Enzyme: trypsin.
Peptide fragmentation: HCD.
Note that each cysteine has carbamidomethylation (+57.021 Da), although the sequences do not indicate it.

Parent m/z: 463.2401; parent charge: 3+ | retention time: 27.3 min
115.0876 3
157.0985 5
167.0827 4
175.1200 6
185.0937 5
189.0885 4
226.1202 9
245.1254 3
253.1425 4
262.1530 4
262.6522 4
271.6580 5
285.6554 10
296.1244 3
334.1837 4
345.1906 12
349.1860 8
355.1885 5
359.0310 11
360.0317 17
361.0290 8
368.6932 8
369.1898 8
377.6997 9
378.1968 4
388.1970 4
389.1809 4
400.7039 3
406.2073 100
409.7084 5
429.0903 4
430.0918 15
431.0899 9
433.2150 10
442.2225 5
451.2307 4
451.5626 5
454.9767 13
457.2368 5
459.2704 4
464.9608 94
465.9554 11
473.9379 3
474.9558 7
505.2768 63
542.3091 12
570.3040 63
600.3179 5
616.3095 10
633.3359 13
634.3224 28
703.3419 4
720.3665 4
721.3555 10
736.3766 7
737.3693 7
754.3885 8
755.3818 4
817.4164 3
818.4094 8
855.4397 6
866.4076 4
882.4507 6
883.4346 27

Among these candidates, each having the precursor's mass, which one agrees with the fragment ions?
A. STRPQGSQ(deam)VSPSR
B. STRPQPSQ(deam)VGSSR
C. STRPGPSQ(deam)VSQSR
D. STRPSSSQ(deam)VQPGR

Option: B; peptide: STRPQPSQ(deam)VGSSR. Ion types: b and y; matched: 9 for A, 20 for B, 5 for C and 6 for D.

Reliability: 0.99
Assignments:
ion	m/z
internal-VG	157.0985
internal-PS-H2O	167.0827
y(1)	175.1200
internal-PS	185.0937
b(2)	189.0885
internal-PQ	226.1202
y(2)-NH3	245.1254
y(5)^2+	253.1425
y(2)	262.1530
b(5)^2+	285.6554
b(6)^2+	334.1837
b(3)	345.1906
y(3)	349.1860
b(7)-H2O^2+	368.6932
b(7)-NH3^2+	369.1898
b(7)^2+	377.6997
y(4)-H2O	388.1970
y(4)-NH3	389.1809
y(8)-H2O^2+	400.7039
y(4)	406.2073
y(8)^2+	409.7084
b(8)-H2O^2+	433.2150
b(8)^2+	442.2225
p-H2O^3+	457.2368
y(5)	505.2768
a(5)	542.3091
b(5)	570.3040
y(11)^2+	600.3179
y(6)-H2O	616.3095
y(6)	634.3224
y(7)-H2O	703.3419
y(7)	721.3555
b(7)-H2O	736.3766
b(7)-NH3	737.3693
b(7)	754.3885
y(8)	818.4094
a(8)	855.4397
b(8)-NH3	866.4076
b(8)	883.4346